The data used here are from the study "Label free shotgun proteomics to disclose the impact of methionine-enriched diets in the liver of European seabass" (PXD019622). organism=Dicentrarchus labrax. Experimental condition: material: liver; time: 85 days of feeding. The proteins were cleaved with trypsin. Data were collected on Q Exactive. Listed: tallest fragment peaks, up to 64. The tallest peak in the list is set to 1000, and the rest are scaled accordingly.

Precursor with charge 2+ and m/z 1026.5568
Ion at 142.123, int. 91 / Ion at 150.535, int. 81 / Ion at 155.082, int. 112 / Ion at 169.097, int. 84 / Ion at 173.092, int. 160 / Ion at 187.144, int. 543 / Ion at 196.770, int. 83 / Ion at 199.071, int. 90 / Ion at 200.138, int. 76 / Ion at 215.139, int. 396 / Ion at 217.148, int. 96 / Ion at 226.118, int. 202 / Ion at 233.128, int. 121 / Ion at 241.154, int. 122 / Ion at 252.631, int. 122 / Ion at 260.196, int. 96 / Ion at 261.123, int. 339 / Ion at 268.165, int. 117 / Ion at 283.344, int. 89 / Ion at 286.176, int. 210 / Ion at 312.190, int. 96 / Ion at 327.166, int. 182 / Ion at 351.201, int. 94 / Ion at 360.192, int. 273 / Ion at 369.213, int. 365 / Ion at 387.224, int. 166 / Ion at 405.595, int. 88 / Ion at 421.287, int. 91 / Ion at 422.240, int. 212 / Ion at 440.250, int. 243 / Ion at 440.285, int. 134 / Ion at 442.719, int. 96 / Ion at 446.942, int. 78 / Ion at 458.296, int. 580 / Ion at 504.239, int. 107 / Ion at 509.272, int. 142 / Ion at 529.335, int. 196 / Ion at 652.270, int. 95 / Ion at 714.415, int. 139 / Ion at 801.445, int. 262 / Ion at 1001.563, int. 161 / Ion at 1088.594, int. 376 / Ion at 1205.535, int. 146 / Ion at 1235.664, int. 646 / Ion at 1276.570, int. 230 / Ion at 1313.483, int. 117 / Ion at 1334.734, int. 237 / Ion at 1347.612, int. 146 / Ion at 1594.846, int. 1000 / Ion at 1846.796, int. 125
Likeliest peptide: TIATAPYVFSSISNAAPTLK [secure]
Mods: none; Monoisotopic mass: 2051.0939 Da; Precursor error: +2.5 ppm; Bond coverage: 13 of 19; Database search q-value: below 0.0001; Source protein: Collagen type VI alpha 6 chain (LOC127362922, A0A8P4GET1); Protein positions: 582-601; Neutral mass: 2051.099 Da; Stretches of unproven order: T1-I2, P6-Y7, S11-I12, N14-A15, P17-T18, L19-K20
Interpreted peaks:
155.08	AT-H2O internal
169.10	AP internal
173.09	AT internal
187.14	a2
215.14	b2
233.13	PY-CO internal
260.20	y2
261.12	PY internal
268.17	b3-H2O
286.18	b3
312.19	PTL internal
360.19	PYV internal
369.21	b4-H2O
387.22	b4
440.25	b5-H2O
440.29	y4-H2O
458.30	y4
529.34	y5
714.42	y7
801.45	y8
1001.56	y10
1088.59	y11
1235.66	y12
1334.73	y13
1594.85	y15